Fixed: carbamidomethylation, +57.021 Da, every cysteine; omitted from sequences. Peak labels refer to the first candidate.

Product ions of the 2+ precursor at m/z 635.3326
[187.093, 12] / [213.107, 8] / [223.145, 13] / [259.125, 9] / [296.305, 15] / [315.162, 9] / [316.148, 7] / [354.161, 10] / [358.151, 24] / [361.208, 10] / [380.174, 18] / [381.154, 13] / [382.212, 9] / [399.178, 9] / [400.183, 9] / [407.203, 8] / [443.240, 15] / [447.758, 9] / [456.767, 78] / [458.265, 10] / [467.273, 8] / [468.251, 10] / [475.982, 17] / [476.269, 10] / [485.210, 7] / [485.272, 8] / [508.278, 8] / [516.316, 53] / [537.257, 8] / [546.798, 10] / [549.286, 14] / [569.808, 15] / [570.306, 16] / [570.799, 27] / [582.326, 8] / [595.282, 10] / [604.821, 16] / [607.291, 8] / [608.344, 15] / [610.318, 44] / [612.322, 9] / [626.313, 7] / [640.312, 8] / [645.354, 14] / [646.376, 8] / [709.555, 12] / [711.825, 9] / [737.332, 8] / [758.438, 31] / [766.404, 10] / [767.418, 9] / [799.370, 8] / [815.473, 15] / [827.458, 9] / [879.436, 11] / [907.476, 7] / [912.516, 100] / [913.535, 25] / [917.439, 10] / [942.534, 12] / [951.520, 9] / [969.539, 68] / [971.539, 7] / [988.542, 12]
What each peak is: 516.316 = y(6), 645.354 = y(7) +E, 758.438 = y(8) +L, 815.473 = y(9) +G, 912.516 = y(10) +P, 456.767 = y(10)++, 969.539 = y(11) +G, 485.272 = y(11)++, 358.151 = b(3) +[Carbamyl]-AWG, 447.758 = y(10)-H2O++, 951.520 = y(11)-H2O, 476.269 = y(11)-H2O++, 569.808 = y(12)-NH3++, 607.291 = b(6)-H2O, 570.306 = y(12)-NH3++ isotope
Suggested sequence: [Carbamyl]-AWGPGLEGGVVGK, probability 0.80; anything else, probability 0.20
Measured neutral mass: 1268.651 Da

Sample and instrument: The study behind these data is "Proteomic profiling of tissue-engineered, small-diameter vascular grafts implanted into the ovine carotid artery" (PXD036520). The sample analysed here came from Ovis aries. Enzyme used for proteolysis: trypsin. Instrument of acquisition: timsTOF Pro.